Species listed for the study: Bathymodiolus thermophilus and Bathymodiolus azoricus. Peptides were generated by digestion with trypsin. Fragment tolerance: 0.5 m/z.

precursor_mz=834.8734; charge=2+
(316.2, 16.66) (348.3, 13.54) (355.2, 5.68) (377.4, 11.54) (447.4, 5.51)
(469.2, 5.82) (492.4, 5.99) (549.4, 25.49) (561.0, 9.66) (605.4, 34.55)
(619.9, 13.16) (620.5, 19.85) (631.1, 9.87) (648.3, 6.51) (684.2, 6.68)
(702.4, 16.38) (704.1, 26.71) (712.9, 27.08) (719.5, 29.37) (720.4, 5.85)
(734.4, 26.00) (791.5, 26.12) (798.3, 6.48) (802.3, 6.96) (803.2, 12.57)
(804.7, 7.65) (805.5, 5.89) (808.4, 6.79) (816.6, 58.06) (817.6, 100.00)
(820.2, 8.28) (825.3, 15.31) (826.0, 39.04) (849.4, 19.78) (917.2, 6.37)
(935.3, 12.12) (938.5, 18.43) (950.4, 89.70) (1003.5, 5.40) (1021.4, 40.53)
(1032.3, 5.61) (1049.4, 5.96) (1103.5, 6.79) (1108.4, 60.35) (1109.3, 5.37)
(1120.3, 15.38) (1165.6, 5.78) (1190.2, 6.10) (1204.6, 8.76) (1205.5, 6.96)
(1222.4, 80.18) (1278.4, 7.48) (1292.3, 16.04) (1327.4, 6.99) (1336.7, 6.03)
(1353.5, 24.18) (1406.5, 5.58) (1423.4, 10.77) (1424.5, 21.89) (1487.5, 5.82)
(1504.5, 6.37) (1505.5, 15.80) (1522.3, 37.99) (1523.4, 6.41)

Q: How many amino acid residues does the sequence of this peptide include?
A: Its length is 16 residues.

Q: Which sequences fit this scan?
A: MIAMNSATDNAGDMVK
P(correct): 0.99

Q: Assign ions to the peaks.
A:
316.2,b3
377.4,y3
492.4,y4
549.4,y5
561.0,b5
631.1,b6-NH3
648.3,b6
702.4,b7-NH3
712.9,y14 2+
719.5,b7
720.4,b7 isotope
734.4,y7
802.3,b8-H2O
803.2,b8-NH3
820.2,b8
826.0,parent-H2O 2+
849.4,y8
917.2,b9-H2O
935.3,b9
950.4,y9
1003.5,y10-H2O
1021.4,y10
1032.3,b10-NH3
1049.4,b10
1103.5,b11-NH3
1108.4,y11
1109.3,y11 isotope
1120.3,b11
1204.6,y12-H2O
1222.4,y12
1292.3,b13
1353.5,y13
1423.4,b14
1424.5,y14
1504.5,b15-H2O
1505.5,b15-NH3
1522.3,b15
1523.4,b15 isotope

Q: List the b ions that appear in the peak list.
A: b3, b5, b6, b7, b8, b9, b10, b11, b13, b14 and b15.

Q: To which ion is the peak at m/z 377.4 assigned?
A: m/z 377.4 corresponds to y3, i.e. the last 3 residues (MVK), charge 1+.